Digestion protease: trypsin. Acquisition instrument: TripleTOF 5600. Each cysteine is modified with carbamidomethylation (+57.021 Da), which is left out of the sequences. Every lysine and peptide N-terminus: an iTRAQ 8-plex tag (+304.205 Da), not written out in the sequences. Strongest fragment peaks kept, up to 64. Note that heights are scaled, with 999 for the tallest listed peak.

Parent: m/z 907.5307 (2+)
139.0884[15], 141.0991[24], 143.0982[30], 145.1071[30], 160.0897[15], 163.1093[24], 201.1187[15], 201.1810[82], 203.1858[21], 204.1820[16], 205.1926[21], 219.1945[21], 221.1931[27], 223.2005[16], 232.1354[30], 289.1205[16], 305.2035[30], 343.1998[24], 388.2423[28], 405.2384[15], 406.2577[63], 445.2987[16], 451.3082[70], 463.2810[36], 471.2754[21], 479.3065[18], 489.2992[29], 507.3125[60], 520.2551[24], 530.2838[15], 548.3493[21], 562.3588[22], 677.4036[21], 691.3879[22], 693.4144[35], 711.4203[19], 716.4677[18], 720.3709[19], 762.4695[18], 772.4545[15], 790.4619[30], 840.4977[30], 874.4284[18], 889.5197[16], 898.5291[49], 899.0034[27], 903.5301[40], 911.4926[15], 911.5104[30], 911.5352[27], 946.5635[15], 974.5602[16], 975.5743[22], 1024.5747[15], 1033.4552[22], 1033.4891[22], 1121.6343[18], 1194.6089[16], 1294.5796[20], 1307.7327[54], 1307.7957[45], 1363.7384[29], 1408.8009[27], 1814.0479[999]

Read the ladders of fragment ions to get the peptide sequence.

Taking the precursor at m/z 907.5307 with its charge of 2+, we get a neutral mass of 1813.047 Da.

y ions read from the C-terminal end; the starting point is water plus a proton (19.018):
y1 451.3082: +432.2904 = K(+304.21)
y3 693.4144: +242.1062 = a gap (could be N + Q, in either order)
y4 840.4977: +147.0833 = F
y5 911.5352: +71.0375 = A
y ion 1408.8009: +497.2657 = a gap (residues unknown)
Intact peptide (MH+) less the final y ion: 405.25 = T with the terminal +304.21

b-ion ladder, read starting at the N-terminus, from a single proton (1.007):
b1 406.2577: +405.2504 = T with the terminal +304.21
b2 507.3125: +101.0548 = T
b4 691.3879: +184.0754 = a gap (could be P + S, in either order)
b5 790.4619: +99.0740 = V
b6 903.5301: +113.0682 = L/I
b7 974.5602: +71.0301 = A
b8 1121.6343: +147.0741 = F
b10 1363.7384: +242.1041 = a gap (could be N + Q, in either order)
From the last b ion to the whole peptide (MH+, less water): 432.31 = K(+304.21)

So far the sequence reads TT{184.0754}VLAF{242.1041}K, with masses in place of the unread parts. Mass does not tell L from I, so L stands for either.

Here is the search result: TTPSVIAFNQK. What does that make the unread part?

PS accounts for the 184.0754 gap (calc. 184.085).
NQ accounts for the 242.1041 gap (calc. 242.102).
Peptide mass: 1813.056 Da (calculated).

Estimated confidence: confident, 99%
Ion assignments: 451.3082 y1, 693.4144 y3, 840.4977 y4, 911.5352 y5, 1307.7327 y9, 1408.8009 y10, 406.2577 b1, 507.3125 b2, 691.3879 b4, 790.4619 b5, 903.5301 b6, 974.5602 b7, 1121.6343 b8, 1363.7384 b10, 562.3588 y2-NH3, 489.2992 b2-H2O, 772.4545 b5-H2O, 479.3065 a2, 898.5291 precursor-H2O^2, 899.0034 precursor-NH3^2, 1814.0479 precursor